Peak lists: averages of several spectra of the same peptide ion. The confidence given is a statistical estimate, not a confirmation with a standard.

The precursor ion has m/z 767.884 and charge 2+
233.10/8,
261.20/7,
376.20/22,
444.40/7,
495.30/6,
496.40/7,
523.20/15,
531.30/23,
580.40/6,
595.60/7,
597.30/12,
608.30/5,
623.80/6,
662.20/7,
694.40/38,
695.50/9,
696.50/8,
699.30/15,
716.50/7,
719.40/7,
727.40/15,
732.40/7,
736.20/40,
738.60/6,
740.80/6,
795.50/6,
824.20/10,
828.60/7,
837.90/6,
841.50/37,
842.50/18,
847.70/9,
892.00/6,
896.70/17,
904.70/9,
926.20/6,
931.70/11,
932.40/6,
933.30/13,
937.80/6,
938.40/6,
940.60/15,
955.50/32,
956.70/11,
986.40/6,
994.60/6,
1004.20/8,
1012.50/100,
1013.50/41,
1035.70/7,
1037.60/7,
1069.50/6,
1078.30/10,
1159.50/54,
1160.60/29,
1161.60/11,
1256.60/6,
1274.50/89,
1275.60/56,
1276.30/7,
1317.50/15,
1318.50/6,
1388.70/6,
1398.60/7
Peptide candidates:
1. M(ox)IDFGNFYSLIAK, 99%
PTMs: oxidation on M1
Formula: C72H107N15O20S
Calculated mass: 1533.7538 Da
Intensity explained: 66%
Assigned peaks: y4 (444.40) | y5 (531.30) | y6 (694.40) | y7 (841.50) | y8 (955.50) | y9 (1012.50) | y10 (1159.50) | y11 (1274.50) | b2 (261.20) | b3 (376.20) | b4 (523.20) | b8 (1004.20) | b11 (1317.50) | b12 (1388.70) | y8-17 (938.40) | y9-18 (994.60) | y11-18 (1256.60) | b7-17 (824.20) | b8-18 (986.40) | a2 (233.10) | a4 (495.30) | y6 iso1 (695.50) | y7 iso1 (842.50) | y9 iso1 (1013.50) | y10 iso1 (1160.60) | y11 iso1 (1275.60) | b11 iso1 (1318.50)

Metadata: In terms of species, the sample is from Escherichia coli. The fragmentation method was CID. Fragment masses are of low resolution, good to about 0.5 m/z.